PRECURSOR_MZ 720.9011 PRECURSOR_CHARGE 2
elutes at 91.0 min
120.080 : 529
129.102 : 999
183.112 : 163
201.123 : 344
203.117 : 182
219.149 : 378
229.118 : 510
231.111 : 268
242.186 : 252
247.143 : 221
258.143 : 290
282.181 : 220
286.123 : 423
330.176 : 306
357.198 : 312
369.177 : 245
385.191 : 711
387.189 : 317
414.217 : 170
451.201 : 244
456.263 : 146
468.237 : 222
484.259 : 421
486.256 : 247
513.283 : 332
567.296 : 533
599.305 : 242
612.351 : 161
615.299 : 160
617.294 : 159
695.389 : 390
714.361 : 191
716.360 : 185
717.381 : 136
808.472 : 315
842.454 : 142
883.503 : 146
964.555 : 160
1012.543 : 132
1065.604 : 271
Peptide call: KLEDLVTPAGAVDL
Estimated confidence: possible, 55%
Observed mass: 1439.788 Da
Annotated peaks: y2-H2O (229.118) | b2 (242.186) | b4-H2O (468.237) | b4 (486.256) | y9 (842.454)

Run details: Sample conditions: organism: Saccharomyces cerevisiae. Enzyme used for proteolysis: trypsin. Ions fragmented via HCD.